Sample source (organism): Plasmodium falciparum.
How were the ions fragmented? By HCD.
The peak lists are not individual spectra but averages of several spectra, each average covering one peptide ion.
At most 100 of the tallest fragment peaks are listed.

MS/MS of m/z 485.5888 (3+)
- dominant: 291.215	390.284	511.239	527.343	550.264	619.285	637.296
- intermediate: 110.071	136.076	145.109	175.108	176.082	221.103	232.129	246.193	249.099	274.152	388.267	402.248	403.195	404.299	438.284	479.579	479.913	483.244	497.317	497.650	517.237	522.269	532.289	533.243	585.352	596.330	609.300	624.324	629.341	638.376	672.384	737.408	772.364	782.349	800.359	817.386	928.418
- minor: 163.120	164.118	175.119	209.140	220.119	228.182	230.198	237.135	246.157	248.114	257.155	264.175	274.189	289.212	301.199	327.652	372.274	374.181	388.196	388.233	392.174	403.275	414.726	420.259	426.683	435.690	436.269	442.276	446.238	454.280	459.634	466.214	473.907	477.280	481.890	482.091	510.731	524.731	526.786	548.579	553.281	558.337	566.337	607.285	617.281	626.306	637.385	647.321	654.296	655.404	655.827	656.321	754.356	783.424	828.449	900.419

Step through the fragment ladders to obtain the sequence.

The neutral mass of the precursor (m/z 485.5888, 3+) is 1453.745 Da.

In the y series, reading runs from the C-terminus and begins at water plus a proton (19.018):
y1 291.215: +272.197 = K(+144.10)
y2 390.284: +99.069 = V
y3 527.343: +137.059 = H
y4 655.404: +128.061 = Q
Going from the last y ion to the whole peptide (MH+): 799.35 = a gap, left open

b series, read from the N-terminus, beginning at a proton (1.007):
b1 274.152: +273.145 = E with the terminal +144.10
b2 403.195: +129.043 = E
b3 550.264: +147.069 = F
b4 637.296: +87.032 = S
b5 800.359: +163.063 = Y
b6 928.418: +128.059 = Q
(MH+ - H2O) less the final b ion: 508.32 = a gap, left open

Calculated mass 1453.745 Da; matched peptide (+144.10)-EEFSYQHVK(+144.10).

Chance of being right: 99%
Peak assignments:
y1: 291.22
y2: 390.28
b4-H2O: 619.29
y3: 527.34
b4: 637.30
b3: 550.26
p-NH3+++: 479.91
tag ion: 145.11
b5-H2O: 782.35
y4-NH3: 638.38
b2: 403.20
b6: 928.42
imm Y: 136.08
imm H: 110.07
a3: 522.27
b5: 800.36
b1: 274.15
b7++: 533.24
a5: 772.36
a4: 609.30
y4-H2O: 637.39
y1-NH3: 274.19
y4: 655.40
int. HV-CO: 209.14
a1: 246.16
b7-NH3++: 524.73
y7++: 526.79
a6: 900.42
int. HV: 237.14
y3++: 264.18
y2-H2O: 372.27